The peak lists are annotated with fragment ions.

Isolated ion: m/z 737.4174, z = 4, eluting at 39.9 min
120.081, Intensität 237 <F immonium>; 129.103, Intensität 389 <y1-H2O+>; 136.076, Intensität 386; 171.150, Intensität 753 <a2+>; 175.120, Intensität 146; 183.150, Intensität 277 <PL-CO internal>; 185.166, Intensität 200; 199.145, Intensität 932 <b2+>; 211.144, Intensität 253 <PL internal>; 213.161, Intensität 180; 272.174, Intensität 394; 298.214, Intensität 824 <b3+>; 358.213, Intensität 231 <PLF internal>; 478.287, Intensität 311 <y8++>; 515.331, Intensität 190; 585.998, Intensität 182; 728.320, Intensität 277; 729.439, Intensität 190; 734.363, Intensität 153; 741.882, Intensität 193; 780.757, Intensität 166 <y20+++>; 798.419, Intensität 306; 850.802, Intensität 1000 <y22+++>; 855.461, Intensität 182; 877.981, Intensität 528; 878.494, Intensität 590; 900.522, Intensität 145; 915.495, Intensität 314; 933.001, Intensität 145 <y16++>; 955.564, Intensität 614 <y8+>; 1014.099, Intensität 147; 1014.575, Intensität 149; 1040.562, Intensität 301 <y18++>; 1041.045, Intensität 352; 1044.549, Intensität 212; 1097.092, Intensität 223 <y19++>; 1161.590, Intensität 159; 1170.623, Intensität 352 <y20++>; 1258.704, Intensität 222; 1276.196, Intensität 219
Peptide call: VVVVPLFLSQGVHMKEDIPEILAREK
Estimated confidence: probable, 90%
Formula: C135H224N34O37S
Monoisotopic mass: 2945.6412 Da
Precursor mass error: -0.3 ppm
Matched intensity: 54%
Bond coverage: 8 of 25
Source protein: CbiX protein (SAMN02745219_00948, A0A1M6DKB4)
Measured neutral mass: 2945.640 Da
Order taken from the database: P5-L6, S9-Q10, G11-I18, P19-K26

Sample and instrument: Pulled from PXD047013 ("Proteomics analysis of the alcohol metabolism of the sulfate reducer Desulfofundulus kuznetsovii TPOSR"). Taxon: Desulfofundulus sp. TPOSR. Conditions of this sample: strain: TPOSR (DSM 110707); genome: GCF_011393055.1; material: cells; treatment: lactate (20 mM) as electron donor; time: mid-exponential phase. enzyme=trypsin. The instrument was Orbitrap Exploris 480, and the fragmentation method was HCD.